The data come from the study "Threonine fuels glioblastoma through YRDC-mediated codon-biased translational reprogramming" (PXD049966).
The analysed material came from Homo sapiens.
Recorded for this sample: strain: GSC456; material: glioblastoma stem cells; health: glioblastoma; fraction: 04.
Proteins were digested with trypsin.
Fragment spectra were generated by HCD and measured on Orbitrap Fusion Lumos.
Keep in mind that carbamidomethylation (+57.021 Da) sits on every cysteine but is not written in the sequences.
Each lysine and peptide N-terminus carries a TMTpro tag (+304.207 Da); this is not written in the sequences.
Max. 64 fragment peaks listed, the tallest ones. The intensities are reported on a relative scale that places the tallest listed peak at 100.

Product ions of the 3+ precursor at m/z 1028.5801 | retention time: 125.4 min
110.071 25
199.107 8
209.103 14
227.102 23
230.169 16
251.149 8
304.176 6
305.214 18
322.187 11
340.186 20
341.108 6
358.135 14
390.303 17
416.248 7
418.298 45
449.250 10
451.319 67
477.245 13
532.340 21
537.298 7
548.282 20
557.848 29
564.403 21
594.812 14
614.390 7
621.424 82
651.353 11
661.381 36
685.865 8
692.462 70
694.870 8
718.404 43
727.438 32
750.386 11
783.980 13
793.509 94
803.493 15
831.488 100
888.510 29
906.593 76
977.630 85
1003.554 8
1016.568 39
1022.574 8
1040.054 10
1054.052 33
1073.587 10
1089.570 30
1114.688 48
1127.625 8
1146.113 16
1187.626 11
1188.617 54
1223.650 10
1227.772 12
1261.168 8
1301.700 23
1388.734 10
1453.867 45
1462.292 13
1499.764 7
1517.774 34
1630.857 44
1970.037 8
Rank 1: INEGIGQGDLSELPELHALTAGLK, probability 99%
Molecular formula: C124[13C]14H229N31[15N]4O43
Intensity explained: 91%
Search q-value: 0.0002
Protein match: Peroxisomal acyl-coenzyme A oxidase 1 (ACOX1, Q15067)
Assignments:
y1 451.319
y2 564.403
y3 621.424
y4 692.462
y5 793.509
y6 906.593
y7 977.630
y8 1114.688
y8^2 557.848
y9 1227.772
y9^2 614.390
y11 1453.867
y11^2 727.438
y12^2 783.980
b1 418.298
b2 532.340
b3 661.381
b4 718.404
b5 831.488
b6 888.510
b7 1016.568
b8 1073.587
b9 1188.617
b10 1301.700
b11 1388.734
b12 1517.774
b13 1630.857
b16 1970.037
b17^2 1054.052
b18^2 1089.570
b19^2 1146.113
b12-H2O 1499.764
b20-H2O^2 1187.626
b21-NH3^2 1223.650
a1 390.303
a5 803.493
prec-H2O^3 1022.574
PE-CO internal 199.107
HA internal 209.103
PE internal 227.102
LH internal 251.149
LHA internal 322.187
ELP internal 340.186
GQGD internal 358.135
PELH internal 477.245
PELHA internal 548.282
immonium H 110.071
intact tag 305.214